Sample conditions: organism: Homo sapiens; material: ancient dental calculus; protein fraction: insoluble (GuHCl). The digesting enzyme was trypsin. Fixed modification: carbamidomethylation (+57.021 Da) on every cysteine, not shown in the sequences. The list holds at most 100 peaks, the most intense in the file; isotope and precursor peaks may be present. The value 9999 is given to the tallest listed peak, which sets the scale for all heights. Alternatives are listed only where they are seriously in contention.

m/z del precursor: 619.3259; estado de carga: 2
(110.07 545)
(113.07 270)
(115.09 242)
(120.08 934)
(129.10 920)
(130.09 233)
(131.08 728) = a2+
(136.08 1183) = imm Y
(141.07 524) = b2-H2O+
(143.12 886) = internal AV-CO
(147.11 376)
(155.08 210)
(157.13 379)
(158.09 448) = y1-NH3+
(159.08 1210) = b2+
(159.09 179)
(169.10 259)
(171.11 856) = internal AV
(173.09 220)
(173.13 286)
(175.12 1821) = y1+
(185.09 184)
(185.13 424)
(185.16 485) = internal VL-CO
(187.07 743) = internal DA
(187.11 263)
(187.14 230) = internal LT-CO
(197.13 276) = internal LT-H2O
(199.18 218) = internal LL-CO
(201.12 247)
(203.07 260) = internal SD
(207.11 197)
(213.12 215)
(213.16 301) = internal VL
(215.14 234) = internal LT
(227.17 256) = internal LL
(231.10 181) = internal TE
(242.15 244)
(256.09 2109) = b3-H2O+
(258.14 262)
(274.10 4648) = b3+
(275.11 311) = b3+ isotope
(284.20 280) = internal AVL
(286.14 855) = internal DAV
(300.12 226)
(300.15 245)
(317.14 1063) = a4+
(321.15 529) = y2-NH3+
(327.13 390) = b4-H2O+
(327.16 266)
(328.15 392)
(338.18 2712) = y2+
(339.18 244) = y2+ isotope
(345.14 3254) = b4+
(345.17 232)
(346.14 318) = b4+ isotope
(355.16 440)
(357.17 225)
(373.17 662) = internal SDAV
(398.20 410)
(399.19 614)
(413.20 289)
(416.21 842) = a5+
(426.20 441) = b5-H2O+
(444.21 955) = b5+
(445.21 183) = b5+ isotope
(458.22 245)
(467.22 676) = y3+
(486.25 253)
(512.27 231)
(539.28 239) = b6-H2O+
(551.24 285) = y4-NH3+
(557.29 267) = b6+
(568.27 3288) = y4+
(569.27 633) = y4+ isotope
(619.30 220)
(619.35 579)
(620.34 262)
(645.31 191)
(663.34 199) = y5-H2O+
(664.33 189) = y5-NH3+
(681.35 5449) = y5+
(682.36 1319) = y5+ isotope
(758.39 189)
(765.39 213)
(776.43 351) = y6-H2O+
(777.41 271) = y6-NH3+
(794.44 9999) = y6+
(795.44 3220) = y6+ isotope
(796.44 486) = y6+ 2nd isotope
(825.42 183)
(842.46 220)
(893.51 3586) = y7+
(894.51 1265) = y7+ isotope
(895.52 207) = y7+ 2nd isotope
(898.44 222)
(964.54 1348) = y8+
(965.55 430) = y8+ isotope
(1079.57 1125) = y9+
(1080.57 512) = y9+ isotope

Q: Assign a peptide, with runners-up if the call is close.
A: ASDAVLLTEYR (very high, 99%)